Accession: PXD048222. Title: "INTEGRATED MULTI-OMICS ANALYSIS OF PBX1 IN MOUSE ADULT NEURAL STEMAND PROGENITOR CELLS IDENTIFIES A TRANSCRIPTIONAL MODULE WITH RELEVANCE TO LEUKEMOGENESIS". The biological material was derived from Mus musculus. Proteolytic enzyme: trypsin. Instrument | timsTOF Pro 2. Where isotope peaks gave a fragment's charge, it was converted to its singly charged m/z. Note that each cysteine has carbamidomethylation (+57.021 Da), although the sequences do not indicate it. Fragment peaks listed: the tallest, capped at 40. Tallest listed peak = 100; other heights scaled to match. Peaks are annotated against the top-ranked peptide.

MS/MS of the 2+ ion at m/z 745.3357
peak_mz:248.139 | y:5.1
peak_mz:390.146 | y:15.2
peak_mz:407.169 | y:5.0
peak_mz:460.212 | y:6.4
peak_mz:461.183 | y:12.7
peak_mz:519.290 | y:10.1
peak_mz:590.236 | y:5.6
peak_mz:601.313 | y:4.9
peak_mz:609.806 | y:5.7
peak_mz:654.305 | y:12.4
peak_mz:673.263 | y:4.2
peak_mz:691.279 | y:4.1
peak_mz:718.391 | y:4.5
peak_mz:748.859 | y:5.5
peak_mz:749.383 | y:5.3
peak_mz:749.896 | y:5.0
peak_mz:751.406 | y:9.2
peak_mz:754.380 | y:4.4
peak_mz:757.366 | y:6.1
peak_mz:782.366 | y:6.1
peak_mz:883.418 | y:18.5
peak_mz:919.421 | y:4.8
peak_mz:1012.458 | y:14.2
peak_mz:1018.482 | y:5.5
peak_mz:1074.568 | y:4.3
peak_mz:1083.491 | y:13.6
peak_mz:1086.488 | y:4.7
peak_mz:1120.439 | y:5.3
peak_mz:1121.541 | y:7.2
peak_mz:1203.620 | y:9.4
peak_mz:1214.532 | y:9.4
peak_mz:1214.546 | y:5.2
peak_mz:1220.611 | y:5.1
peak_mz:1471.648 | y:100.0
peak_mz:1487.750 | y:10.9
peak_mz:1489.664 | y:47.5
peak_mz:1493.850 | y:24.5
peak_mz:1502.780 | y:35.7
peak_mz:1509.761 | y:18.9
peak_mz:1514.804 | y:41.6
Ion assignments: 654.31 is y6, 782.37 is y7, 883.42 is y8, 1012.46 is y9, 1083.49 is y10, 407.17 is b3, 1214.53 is b11, 390.15 is b3-NH3, 461.18 is b4-NH3, 590.24 is b5-NH3, 691.28 is b6-NH3, 248.14 is a2, 1489.66 is p
Best candidate: QFMAETQFSSGEK
Probability: 99%
Mass error: +0.9 ppm; Bond coverage: 6 of 12; Neutral mass: 1488.657 Da